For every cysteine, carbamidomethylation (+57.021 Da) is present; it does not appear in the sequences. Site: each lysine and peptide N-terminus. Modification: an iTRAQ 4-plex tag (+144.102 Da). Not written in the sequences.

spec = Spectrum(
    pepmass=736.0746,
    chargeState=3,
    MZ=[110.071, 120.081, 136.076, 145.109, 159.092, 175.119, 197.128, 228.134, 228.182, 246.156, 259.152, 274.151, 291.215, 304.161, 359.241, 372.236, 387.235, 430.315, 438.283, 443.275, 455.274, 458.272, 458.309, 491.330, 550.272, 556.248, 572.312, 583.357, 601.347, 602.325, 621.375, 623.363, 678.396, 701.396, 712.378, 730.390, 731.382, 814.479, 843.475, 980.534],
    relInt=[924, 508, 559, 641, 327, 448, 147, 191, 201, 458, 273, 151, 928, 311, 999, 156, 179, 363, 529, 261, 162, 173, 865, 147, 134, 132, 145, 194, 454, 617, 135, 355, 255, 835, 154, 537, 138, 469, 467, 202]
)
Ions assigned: 110.071 is imm. H, 120.081 is imm. F, 136.076 is imm. Y, 145.109 is cleaved tag, 228.134 is internal-LN, 259.152 is b1, 291.215 is y1, 372.236 is b2, 438.283 is y2, 455.274 is b3-18, 601.347 is y3, 602.325 is b4, 701.396 is b5, 712.378 is y4-18, 730.390 is y4, 814.479 is b6, 843.475 is y5, 980.534 is y6
Candidates: {"NLTEVLLNNAHLEYFK": "confident"}
Modifications: only the fixed ones; Formula: C96[13C]6H160N24[15N]2O28; Precursor error: -0.8 ppm; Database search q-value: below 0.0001; Measured neutral mass: 2205.202 Da; Order not shown by the fragments: T3-E4, L7-A10

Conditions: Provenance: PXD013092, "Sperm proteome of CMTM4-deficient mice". Taxon: Mus musculus. The sample: material: sperm; itraq mix: Cmtm4 knockout and wild type. The peptides come from proteins digested with trypsin. Tandem mass spectra were obtained on Q Exactive.